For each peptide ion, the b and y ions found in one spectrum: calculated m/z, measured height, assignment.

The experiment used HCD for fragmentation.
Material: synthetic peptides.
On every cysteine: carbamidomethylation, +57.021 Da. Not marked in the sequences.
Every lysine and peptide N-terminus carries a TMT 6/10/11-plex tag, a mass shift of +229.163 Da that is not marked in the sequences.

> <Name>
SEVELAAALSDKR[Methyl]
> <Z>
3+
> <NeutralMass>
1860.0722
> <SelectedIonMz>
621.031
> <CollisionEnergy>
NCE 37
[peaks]
[189.135] 0.12 y1
[273.700] 1.00 y2^2
[317.202] 0.05 b1
[331.213] 0.03 y3^2
[374.729] 0.01 y4^2
[431.271] 0.01 y5^2
[446.245] 0.11 b2
[466.790] 0.02 y6^2
[502.309] 0.02 y7^2
[537.827] 0.02 y8^2
[545.313] 0.08 b3
[546.393] 0.09 y2
[594.369] 0.04 y9^2
[658.890] 0.02 y10^2
[674.356] 0.22 b4
[708.425] 0.03 y11^2
[748.451] 0.04 y4
[772.946] 0.01 y12^2
[787.440] 0.10 b5
[836.980] 0.01 b12^2
[858.477] 0.09 b6
[861.536] 0.02 y5
[929.514] 0.06 b7
[932.573] 0.03 y6
[1000.551] 0.05 b8
[1003.610] 0.03 y7
[1074.647] 0.03 y8
[1187.731] 0.01 y9
[1315.694] 0.04 b11

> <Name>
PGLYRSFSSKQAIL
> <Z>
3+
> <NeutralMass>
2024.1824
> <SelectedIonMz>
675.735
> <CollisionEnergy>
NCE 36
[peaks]
[132.102] 0.24 y1
[245.186] 0.32 y2
[384.244] 0.37 b2
[408.750] 0.68 b5^2
[452.266] 0.34 b6^2
[497.328] 0.95 b3
[525.800] 0.11 b7^2
[569.316] 0.18 b8^2
[660.392] 1.00 b4
[683.406] 0.24 y10^2
[764.938] 0.21 y11^2
[801.540] 0.16 y5
[821.480] 0.18 y12^2
[849.991] 0.34 y13^2
[855.491] 0.47 b11^2
[888.572] 0.18 y6
[891.009] 0.26 b12^2
[975.604] 0.18 y7
[1122.672] 0.13 y8
[1209.704] 0.18 y9

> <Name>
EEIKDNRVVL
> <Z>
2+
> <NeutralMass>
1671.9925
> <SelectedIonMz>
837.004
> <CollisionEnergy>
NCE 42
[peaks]
[231.170] 0.07 y2
[359.213] 0.20 b1
[486.340] 0.05 y4
[488.255] 0.28 b2
[536.837] 0.02 y7^2
[537.316] 0.20 b5^2
[593.379] 0.02 y8^2
[594.337] 0.05 b6^2
[600.383] 1.00 y5
[657.901] 0.02 y9^2
[672.388] 0.14 b7^2
[715.410] 0.08 y6
[721.922] 0.04 b8^2
[771.456] 0.03 b9^2
[958.597] 0.05 b4
[1072.668] 0.04 y7
[1073.624] 0.29 b5
[1185.752] 0.04 y8
[1187.667] 0.05 b6
[1314.794] 0.03 y9